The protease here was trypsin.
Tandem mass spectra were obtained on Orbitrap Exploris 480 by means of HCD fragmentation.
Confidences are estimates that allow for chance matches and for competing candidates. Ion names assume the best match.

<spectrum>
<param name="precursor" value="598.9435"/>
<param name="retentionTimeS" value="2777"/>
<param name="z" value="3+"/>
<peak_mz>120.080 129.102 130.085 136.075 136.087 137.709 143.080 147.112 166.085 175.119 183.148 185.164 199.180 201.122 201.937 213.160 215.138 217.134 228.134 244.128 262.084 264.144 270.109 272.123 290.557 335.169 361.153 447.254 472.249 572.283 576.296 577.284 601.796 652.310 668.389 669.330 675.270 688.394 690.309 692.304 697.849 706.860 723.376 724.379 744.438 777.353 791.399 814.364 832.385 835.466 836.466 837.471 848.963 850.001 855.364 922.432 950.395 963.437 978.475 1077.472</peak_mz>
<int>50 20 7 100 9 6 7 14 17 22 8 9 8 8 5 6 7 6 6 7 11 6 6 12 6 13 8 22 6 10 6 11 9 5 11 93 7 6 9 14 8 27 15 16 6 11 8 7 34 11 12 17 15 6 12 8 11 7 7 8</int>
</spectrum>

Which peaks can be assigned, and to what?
[(175.119, "y1+"), (572.283, "y4+"), (669.330, "y5+"), (335.169, "y5++"), (1077.472, "y8+"), (143.080, "b2+"), (244.128, "b3+"), (472.249, "b5+"), (832.385, "b8+"), (963.437, "b9+"), (652.310, "y5-NH3+"), (814.364, "b8-H2O+"), (262.084, "int(M[Oxidation]N)"), (361.153, "int(VM[Oxidation]N)"), (120.080, "imm F"), (136.075, "imm Y")]

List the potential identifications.
AATEVVM[Oxidation]NMYPFYSR (confidence 95%)

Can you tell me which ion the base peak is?
Assignment for m/z 136.075: imm Y, i.e. the immonium ion of tyrosine.